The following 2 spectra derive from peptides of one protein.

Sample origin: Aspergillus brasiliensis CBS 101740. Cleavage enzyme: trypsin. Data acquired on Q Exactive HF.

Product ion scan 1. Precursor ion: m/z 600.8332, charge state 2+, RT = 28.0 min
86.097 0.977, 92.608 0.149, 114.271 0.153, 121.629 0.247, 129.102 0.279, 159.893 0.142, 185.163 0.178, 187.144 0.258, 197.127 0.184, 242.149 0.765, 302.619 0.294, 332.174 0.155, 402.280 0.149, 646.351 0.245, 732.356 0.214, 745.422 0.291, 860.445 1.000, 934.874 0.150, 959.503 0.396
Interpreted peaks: {"402.280": "y3 +VRK", "646.351": "y5 +DE", "745.422": "y6 +V", "860.445": "y7 +D", "959.503": "y8 +V", "242.149": "b3 +GAL", "129.102": "y1-H2O", "86.097": "Imm-L/I"}
Proposed peptide: GALVDVDEVRK (99%)

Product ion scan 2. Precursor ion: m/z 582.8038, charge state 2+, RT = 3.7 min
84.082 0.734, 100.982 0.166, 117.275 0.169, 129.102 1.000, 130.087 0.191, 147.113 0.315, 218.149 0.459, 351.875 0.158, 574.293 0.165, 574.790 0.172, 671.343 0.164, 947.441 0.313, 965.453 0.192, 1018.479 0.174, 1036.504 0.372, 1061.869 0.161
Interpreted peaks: {"147.113": "y1 +K", "218.149": "y2 +A", "965.453": "y8", "1036.504": "y9 +A", "671.343": "b6", "947.441": "b8 +FE", "1018.479": "b9 +A", "129.102": "y1-H2O", "130.087": "y1-NH3", "574.293": "precursor-NH3++", "84.082": "Imm-K-NH3", "574.790": "precursor-NH3++ iso1"}
Proposed peptide: KAAERDFEAK (99%)

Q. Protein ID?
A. Eukaryotic translation initiation factor 3 subunit A (TIF32, A0A1L9UTE8).

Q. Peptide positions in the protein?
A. GALVDVDEVRK (363-373), KAAERDFEAK (809-818).

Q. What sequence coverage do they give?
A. 21 of its 1079 residues (2%).